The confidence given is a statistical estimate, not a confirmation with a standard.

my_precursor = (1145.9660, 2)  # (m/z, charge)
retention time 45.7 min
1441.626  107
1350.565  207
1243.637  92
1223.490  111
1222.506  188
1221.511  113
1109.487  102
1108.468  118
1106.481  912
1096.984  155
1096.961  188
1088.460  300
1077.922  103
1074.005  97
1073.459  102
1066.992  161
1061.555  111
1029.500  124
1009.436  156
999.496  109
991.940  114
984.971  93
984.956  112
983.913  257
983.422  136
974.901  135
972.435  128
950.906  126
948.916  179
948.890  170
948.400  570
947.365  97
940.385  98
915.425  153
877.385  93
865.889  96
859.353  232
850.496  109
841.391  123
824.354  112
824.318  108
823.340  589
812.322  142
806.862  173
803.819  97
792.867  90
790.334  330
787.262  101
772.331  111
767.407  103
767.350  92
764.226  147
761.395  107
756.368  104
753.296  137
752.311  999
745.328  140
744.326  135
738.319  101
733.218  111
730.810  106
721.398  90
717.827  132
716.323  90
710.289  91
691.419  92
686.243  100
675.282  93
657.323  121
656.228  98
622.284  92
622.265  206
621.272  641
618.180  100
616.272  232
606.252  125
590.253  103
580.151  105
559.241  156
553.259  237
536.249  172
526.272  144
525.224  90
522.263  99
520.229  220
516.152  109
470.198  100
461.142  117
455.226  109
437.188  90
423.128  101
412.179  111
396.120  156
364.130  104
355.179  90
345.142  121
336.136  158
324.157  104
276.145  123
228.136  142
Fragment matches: 520.229 = y4 | 621.272 = y5 | 752.311 = y6 | 823.340 = y7 | 1009.436 = y8 | 1106.481 = y9 | 1221.511 = y10 | 675.282 = y11++ | 948.400 = y16++ | 396.120 = b3 | 1088.460 = y9-H2O | 730.810 = y12-NH3++ | 812.322 = y13-NH3++ | 553.259 = b6-H3PO4 | 716.323 = b7-H3PO4 | 972.435 = b9-H3PO4 | 1441.626 = b13-H3PO4 | 1096.984 = prec-H3PO4++ | 355.179 = internal PWA | 423.128 = internal S[+79.9663]PGT
Suggested sequence: VES[+79.9663]PGTYQQDPWAMTDEEK
ID confidence: 0.95
Other candidates: none
Mods: phosphorylation on S3
Molecular formula: C95H140N23O39PS
Calculated monoisotopic mass: 2289.9137 Da
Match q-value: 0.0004
Species: Homo sapiens
Neutral mass: 2289.917 Da
Stretches of unproven order: V1-S3, P4-Q8, D16-K19

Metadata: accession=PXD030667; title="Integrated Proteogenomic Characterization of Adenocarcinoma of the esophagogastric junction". Species of origin: Homo sapiens. The peptides result from digestion with trypsin. Spectra were acquired on autoflex.